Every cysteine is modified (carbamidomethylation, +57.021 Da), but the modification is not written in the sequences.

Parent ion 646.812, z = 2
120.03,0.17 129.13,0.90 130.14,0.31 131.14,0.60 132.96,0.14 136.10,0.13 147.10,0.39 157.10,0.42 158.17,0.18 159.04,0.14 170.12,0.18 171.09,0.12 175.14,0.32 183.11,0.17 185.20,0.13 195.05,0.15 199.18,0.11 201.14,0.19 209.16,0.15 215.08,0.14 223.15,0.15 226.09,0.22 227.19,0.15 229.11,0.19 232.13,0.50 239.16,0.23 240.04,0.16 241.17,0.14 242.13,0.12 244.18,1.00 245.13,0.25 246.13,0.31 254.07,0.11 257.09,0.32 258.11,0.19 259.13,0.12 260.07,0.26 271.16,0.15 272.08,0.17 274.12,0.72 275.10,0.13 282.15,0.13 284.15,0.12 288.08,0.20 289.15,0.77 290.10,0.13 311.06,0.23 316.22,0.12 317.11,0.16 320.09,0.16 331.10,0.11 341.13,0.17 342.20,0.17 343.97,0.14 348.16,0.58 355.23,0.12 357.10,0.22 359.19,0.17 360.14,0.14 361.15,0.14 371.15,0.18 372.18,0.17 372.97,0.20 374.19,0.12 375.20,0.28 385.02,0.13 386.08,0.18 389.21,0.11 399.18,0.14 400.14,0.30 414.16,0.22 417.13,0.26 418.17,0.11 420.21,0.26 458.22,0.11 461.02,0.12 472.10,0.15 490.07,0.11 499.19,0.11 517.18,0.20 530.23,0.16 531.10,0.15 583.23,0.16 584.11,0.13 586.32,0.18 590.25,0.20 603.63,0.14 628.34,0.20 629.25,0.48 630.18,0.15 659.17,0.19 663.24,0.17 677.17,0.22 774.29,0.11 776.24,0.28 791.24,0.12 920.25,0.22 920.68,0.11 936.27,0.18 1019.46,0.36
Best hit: LCVEQCKMPK
Certainty: near certain
Runners-up: n/a
PTMs: only the fixed ones
Elemental formula: C53H93N15O16S3
Calculated monoisotopic mass: 1291.6087 Da
Explained intensity: 19%
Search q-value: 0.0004
Protein match: RNA polymerase sigma factor RpoD (rpoD, P00579)
Protein's organism: Escherichia coli
Measured neutral mass: 1291.609 Da
Stretches of unproven order: L1-C2, V3-Q5, C6-K7
Interpreted peaks:
ion	m/z
y_1-H2O	129.13
y_1	147.10
y_2	244.18
a_2	246.13
b_2	274.12
b_3-H2O	355.23
y_3	375.20
y_5	663.24
y_8	1019.46

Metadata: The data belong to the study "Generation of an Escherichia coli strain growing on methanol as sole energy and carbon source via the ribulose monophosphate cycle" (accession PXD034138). Source species: Escherichia coli. Recorded for this sample: material: cells. Enzyme used for proteolysis: trypsin. The instrument in this experiment was Orbitrap Fusion Lumos. Fragments were measured at unit resolution, so match them within 0.5 m/z.